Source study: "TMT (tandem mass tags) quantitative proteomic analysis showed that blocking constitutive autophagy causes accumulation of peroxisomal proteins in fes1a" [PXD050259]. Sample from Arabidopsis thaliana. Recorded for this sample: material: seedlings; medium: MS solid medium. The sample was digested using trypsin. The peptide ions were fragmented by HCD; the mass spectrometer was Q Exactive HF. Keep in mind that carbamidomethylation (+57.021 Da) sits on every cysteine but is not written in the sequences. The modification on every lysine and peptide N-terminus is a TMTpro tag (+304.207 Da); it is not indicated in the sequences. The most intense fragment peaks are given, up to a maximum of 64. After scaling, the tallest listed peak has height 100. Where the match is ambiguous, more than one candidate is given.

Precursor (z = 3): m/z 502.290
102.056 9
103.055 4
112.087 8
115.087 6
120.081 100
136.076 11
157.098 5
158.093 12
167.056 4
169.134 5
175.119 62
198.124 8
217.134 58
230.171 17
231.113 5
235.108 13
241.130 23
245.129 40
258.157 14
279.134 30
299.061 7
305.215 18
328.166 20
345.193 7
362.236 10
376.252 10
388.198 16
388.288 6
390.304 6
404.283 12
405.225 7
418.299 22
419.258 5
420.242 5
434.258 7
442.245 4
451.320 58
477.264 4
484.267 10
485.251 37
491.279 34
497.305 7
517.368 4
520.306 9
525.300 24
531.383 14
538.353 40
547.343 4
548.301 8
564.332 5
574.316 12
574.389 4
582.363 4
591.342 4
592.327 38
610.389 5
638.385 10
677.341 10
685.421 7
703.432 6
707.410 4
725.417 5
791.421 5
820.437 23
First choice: ADTLDFSK - almost certain
PTMs: only the fixed ones
Molecular formula: C55[13C]14H111N11[15N]4O21
Theoretical neutral mass: 1503.8430 Da
Share of listed intensity explained: 35%
Bond coverage: 6 of 7
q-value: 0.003
Neutral mass: 1503.848 Da
Peak assignments: 120.081: F immonium | 305.215: whole tag | 376.252: b1 | 451.320: y1 | 491.279: b2 | 538.353: y2 | 564.332: a3 | 574.316: b3-H2O | 592.327: b3 | 685.421: y3 | 820.437: b5